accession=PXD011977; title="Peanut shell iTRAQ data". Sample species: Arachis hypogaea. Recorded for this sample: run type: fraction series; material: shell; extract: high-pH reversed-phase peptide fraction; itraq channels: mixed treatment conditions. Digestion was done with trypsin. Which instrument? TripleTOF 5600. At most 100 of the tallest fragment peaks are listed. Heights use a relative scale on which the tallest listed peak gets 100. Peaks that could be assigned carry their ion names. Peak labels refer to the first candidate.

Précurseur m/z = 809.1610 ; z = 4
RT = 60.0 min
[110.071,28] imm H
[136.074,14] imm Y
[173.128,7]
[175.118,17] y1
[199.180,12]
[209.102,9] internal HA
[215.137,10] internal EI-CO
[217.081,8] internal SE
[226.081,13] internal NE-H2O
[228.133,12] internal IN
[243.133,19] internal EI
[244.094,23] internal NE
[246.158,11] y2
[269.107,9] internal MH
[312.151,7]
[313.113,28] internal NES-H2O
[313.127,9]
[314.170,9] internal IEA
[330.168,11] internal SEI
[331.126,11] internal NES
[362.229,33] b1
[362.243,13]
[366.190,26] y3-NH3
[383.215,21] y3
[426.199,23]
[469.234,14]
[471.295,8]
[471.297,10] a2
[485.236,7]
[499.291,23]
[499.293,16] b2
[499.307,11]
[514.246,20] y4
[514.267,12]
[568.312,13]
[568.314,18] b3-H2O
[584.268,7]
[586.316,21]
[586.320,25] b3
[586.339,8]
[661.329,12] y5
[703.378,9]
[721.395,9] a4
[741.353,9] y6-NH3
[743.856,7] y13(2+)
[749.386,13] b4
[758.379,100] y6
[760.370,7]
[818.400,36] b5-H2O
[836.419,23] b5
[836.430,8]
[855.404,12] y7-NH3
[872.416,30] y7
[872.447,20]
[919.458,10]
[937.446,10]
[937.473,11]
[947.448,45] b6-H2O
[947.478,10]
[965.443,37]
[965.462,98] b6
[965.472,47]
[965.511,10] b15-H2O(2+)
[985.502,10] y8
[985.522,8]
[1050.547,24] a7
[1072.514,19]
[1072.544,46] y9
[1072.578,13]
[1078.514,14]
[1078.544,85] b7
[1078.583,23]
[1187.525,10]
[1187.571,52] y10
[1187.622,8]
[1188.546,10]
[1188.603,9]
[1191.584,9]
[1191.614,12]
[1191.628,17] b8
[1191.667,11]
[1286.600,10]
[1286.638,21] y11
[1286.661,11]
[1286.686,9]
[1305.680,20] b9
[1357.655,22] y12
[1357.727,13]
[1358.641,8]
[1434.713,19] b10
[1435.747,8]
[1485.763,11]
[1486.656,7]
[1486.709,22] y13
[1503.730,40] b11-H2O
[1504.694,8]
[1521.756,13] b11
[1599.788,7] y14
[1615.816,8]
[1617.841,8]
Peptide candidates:
- [iTRAQ8plex]-GHSYSEIINESLIEAVDSLNPFMHAR	almost certain, 99%
Mods: an iTRAQ 8-plex tag on the N-terminus
Molecular formula: C135[13C]7H221N38[15N]O45S
Calculated mass: 3232.6130 Da
Backbone bonds with an ion: 25 of 25
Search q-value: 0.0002
Measured neutral mass: 3232.615 Da
Order not shown by the fragments: none